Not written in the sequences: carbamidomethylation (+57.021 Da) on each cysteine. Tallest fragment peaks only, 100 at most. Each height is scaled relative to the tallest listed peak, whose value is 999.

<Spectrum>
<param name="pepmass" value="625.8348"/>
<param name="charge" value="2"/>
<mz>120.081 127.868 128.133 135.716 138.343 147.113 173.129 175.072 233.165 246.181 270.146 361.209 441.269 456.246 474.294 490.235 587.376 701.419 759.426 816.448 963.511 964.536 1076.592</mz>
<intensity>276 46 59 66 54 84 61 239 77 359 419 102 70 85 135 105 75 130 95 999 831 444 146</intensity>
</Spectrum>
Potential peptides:
1. SSLFDNLLDVK | 0.99
Chemical formula: C56H91N13O19
Calculated monoisotopic mass: 1249.6554 Da
Bond coverage: 9 of 10
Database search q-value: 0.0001
From protein: glycerol kinase (LOC113505207, A0A7E5WS31)
Position in protein: 588-598
Observed mass: 1249.655 Da
Explained peaks: 120.081 immonium F; 147.113 y1+; 175.072 b2+; 246.181 y2+; 270.146 b3-H2O+; 361.209 y3+; 441.269 int(LLDV); 456.246 int(DNLL); 474.294 y4+; 587.376 y5+; 701.419 y6+; 816.448 y7+; 963.511 y8+; 1076.592 y9+

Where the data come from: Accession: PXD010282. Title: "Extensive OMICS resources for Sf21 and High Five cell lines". The study's record names Spodoptera frugiperda and Trichoplusia ni. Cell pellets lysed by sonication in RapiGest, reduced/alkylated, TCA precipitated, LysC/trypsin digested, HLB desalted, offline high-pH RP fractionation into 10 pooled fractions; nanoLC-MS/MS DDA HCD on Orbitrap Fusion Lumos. Experimental condition: strain: High Five; material: cells; extract: tryptic peptides, high pH reversed-phase prefractionated; method: MaxQuant Andromeda peak list, HCD FTMS. Enzymatic digestion was performed using trypsin. The peak lists were processed by MaxQuant, which moves fragments of known charge to their 1+ m/z.